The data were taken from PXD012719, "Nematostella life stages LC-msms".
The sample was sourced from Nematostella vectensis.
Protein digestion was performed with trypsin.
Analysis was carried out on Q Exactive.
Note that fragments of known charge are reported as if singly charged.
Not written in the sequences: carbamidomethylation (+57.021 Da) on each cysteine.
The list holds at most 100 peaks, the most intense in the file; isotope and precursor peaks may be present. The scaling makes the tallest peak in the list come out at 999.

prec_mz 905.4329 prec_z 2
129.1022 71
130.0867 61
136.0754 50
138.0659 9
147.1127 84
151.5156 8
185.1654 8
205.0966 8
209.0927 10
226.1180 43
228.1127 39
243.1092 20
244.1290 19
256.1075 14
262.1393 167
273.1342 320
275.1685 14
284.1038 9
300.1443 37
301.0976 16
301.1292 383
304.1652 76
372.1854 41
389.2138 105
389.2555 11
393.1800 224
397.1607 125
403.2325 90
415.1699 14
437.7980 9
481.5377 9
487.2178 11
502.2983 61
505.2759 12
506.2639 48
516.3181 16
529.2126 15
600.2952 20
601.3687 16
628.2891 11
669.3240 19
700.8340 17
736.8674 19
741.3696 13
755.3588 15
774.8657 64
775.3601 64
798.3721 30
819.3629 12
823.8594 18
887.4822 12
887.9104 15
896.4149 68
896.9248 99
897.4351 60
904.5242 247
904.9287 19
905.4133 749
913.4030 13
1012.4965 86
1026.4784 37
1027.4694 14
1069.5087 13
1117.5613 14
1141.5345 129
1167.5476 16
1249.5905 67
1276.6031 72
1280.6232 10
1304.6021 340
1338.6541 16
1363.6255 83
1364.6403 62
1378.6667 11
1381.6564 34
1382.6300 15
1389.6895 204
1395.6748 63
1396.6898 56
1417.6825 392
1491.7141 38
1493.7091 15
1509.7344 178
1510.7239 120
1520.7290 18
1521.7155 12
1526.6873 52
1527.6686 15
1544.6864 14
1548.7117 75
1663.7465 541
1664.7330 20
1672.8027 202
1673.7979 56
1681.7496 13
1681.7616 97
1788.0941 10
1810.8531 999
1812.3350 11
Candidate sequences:
* HYNGGVLRDEYIMDK - 0.99
Formula: C79H120N22O25S
Calculated mass: 1808.8516 Da
Precursor mass error: -0.2 ppm
Protein match: Uncharacterized protein (NEMVEDRAFT_v1g247512, A7SUN8)
Protein positions: 300-314
Protein's organism: Nematostella vectensis
Order not fixed by the main ion series: none
Labelled peaks: y1 at 147.1127, y2 at 262.1393, y3 at 393.1800, y4 at 506.2639, y5 at 669.3240, y6 at 798.3721, y7 at 913.4030, y8 at 1069.5087, y11 at 1338.6541, y12 at 1395.6748, y13 at 1509.7344, y13^2+ at 755.3588, y14 at 1672.8027, b2 at 301.1292, b3 at 415.1699, b5 at 529.2126, b6 at 628.2891, b7 at 741.3696, b9 at 1012.4965, b10 at 1141.5345, b11 at 1304.6021, b12 at 1417.6825, b13 at 1548.7117, b13^2+ at 774.8657, b14 at 1663.7465, y1-H2O at 129.1022, y1-NH3 at 130.0867, y2-H2O at 244.1290, y12-NH3 at 1378.6667, y13-H2O at 1491.7141, b3-H2O at 397.1607, b12-NH3^2+ at 700.8340, b14-NH3^2+ at 823.8594, a2 at 273.1342, a11 at 1276.6031, a12 at 1389.6895, a13 at 1520.7290, p-H2O^2+ at 896.4149, p-NH3^2+ at 896.9248, imm(Y) at 136.0754, y12 isotope at 1396.6898, y14 isotope at 1673.7979